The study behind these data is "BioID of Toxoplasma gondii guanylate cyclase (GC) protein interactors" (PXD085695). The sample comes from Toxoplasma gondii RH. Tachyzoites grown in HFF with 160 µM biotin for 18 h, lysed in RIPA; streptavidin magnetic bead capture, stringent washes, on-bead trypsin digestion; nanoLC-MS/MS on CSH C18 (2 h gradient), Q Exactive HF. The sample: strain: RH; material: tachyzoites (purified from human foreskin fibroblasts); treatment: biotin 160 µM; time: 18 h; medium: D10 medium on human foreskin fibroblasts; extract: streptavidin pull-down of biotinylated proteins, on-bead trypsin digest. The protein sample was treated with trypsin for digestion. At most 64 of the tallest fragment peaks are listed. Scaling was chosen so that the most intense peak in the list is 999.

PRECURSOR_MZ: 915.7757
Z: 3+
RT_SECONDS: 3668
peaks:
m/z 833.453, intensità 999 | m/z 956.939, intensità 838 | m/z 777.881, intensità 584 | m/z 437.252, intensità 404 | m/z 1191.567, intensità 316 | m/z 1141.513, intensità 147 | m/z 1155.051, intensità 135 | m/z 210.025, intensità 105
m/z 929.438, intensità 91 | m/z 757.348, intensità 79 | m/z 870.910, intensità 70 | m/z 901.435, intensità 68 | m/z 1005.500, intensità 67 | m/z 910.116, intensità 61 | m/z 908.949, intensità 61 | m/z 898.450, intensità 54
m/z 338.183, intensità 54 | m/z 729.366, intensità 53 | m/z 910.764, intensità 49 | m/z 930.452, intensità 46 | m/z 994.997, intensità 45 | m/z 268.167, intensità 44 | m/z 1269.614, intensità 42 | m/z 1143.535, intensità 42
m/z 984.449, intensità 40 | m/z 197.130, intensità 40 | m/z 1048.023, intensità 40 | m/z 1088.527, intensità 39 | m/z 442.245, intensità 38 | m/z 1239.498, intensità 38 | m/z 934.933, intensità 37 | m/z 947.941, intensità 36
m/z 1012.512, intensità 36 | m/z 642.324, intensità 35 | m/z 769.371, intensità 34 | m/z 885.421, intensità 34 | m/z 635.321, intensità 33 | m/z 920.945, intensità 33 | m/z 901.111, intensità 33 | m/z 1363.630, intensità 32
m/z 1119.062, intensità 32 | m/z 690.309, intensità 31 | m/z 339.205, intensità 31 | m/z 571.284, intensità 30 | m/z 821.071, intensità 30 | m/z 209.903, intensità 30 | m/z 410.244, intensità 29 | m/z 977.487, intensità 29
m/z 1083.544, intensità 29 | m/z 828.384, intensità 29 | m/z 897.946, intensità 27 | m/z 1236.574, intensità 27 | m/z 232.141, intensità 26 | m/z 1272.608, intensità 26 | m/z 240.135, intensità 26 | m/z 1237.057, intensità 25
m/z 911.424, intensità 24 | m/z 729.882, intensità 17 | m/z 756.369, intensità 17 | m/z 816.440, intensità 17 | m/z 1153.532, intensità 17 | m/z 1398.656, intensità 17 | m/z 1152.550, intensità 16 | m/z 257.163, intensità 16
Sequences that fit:
1) VGEREGEATPTRVGDGEGDPLADYVR	90%
PTMs: none
Formula: C114H181N35O44
Theoretical neutral mass: 2744.3002 Da
Mass error: +1.9 ppm
Backbone bonds with an ion: 12 of 25
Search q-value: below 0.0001
Identified fragments: 833.453: y7 | 956.939: b19++ | 777.881: b15++ | 437.252: y3 | 1191.567: y11 | 1155.051: b23++ | 929.438: b9 | 757.348: b7 | 870.910: b17++ | 901.435: a9 | 1005.500: y9 | 910.116: p-NH3+++ | 908.949: y17++ | 994.997: y19++ | 1143.535: y22-H2O++ | 1088.527: b22-H2O++ | 442.245: b4 | 947.941: b19-H2O++ | 642.324: b12++ | 769.371: b15-NH3++ | 1363.630: y13 | 571.284: b5 | 828.384: b8 | 1236.574: b24++ | 911.424: b9-H2O | 816.440: y7-NH3 | 1152.550: y22++ | 257.163: y2-NH3